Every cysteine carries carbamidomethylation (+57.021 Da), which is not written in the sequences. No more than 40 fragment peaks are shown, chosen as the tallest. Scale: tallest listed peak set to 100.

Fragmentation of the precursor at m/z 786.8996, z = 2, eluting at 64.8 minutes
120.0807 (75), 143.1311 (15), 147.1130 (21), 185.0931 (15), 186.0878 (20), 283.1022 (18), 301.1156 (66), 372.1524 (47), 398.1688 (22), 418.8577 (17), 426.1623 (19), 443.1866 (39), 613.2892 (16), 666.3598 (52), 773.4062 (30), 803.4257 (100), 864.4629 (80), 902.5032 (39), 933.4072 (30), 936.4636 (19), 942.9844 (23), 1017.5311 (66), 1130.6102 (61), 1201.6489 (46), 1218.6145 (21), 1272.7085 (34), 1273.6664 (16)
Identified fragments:
ion	m/z
y1 +K	147.1130
y7	803.4257
y8 +V	902.5032
y9 +D	1017.5311
y10 +I	1130.6102
y11 +A	1201.6489
y12 +A	1272.7085
b3 +DGQ	301.1156
b4 +A	372.1524
b5 +A	443.1866
b3-H2O	283.1022
b5-NH3	426.1623
PS internal	185.0931
GQ internal	186.0878
Candidate sequences:
- DGQAAIDVPSLEMVK [near certain, 99%]
Modifications: none
Calculated monoisotopic mass: 1571.7865 Da
Share of listed intensity explained: 59%
Bond coverage: 7 of 14

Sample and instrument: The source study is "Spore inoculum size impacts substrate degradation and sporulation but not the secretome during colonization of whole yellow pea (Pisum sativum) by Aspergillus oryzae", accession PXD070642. The study's record names Lathyrus oleraceus and Aspergillus oryzae RIB40. Sample conditions: material: aqueous extract of colonized pea; time: 7 days; medium: whole yellow pea (solid-state fermentation). Digestion was done with trypsin. Tandem mass spectra were obtained on Orbitrap Exploris 480.